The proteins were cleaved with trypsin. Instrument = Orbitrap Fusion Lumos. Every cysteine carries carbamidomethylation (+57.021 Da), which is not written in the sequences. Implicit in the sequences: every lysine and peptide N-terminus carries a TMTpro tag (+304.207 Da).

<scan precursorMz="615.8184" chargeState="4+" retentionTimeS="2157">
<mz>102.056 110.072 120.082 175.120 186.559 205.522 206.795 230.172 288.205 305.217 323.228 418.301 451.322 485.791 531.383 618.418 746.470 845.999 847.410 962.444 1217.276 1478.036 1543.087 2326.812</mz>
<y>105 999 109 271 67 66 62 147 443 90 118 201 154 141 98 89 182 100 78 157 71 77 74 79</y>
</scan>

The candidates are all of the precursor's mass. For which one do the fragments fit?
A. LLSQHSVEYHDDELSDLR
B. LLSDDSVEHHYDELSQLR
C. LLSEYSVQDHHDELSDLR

LLSQHSVEYHDDELSDLR, listed as A. Counting the matched b and y ions gives 9 for A, 5 for B and 6 for C.

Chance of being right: 99%
Fragment ions:
110.072	immonium H
288.205	y2
175.120	y1
418.301	b1
746.470	b4
962.444	y8
485.791	b6++
102.056	immonium E
531.383	b2
305.217	intact tag
618.418	b3
847.410	y7